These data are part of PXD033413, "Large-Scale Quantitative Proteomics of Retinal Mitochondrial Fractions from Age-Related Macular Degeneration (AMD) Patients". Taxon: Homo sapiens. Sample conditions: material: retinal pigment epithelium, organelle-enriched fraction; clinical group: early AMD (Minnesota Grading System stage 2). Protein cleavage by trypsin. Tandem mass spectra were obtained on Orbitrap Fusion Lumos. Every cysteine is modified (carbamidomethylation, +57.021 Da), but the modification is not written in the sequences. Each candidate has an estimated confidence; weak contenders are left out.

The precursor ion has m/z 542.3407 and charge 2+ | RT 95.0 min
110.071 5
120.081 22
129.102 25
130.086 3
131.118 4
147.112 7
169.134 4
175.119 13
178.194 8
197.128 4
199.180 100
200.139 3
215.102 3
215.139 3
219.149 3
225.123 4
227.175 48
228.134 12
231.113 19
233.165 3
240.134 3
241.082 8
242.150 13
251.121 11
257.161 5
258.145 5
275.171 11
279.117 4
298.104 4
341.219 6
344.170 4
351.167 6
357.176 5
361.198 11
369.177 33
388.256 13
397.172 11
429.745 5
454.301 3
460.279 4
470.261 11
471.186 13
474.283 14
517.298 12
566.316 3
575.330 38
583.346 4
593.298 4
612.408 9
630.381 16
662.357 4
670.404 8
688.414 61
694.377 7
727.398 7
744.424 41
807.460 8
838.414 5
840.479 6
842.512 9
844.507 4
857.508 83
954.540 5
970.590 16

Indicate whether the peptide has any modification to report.
No, there is none to report.

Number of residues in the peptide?
Number of residues: 9.

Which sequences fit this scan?
LLLNLELQK 0.99

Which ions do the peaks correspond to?
147.11 = y1; 275.17 = y2; 388.26 = y3; 517.30 = y4; 630.38 = y5; 744.42 = y6; 857.51 = y7; 970.59 = y8; 227.18 = b2; 454.30 = b4; 129.10 = y1-H2O; 130.09 = y1-NH3; 257.16 = y2-H2O; 258.15 = y2-NH3; 727.40 = y6-NH3; 840.48 = y7-NH3; 199.18 = a2; 200.14 = int(LN-CO); 228.13 = int(LN); 242.15 = int(LQ); 341.22 = int(LLN); 357.18 = int(NLE); 470.26 = int(LNLE)